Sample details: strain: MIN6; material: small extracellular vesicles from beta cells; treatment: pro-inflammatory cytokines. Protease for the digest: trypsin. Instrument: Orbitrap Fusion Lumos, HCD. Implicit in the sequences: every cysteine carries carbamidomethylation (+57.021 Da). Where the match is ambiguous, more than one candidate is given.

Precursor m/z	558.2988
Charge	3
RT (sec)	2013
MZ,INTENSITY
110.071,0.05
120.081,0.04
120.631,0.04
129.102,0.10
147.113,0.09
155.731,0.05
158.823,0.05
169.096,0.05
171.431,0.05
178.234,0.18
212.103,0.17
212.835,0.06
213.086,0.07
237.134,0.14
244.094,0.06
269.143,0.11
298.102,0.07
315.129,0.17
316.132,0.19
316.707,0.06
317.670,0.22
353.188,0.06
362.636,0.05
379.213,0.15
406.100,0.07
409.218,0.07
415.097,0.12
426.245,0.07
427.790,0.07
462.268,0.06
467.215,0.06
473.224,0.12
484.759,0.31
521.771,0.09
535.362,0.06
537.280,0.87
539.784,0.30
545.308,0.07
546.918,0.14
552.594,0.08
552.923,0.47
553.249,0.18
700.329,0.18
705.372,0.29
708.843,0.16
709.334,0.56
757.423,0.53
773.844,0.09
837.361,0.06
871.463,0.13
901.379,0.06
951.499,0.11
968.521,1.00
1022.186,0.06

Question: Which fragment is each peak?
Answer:
757.423,y6
379.213,y6++
871.463,y7
968.521,y8
484.759,y8++
237.134,b2
409.218,b4
537.280,b5
269.143,b5++
317.670,b6++
705.372,b7
353.188,b7++
951.499,y8-NH3
169.096,int PA
212.103,int PN
110.071,Imm-H

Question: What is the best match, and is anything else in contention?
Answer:
1) HVTAQPAPNPEDLKR	0.99

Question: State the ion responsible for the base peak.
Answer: m/z 968.521 is identified as y8, representing the last 8 residues (PNPEDLKR), charge 1+.

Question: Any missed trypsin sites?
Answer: Yes; the enzyme missed 1, after K14.

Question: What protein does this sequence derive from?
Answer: Alpha-2-macroglobulin (A2M, Q7SIH1, Bos taurus), residues 1253 to 1267.

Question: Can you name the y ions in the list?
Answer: y6, y7 and y8.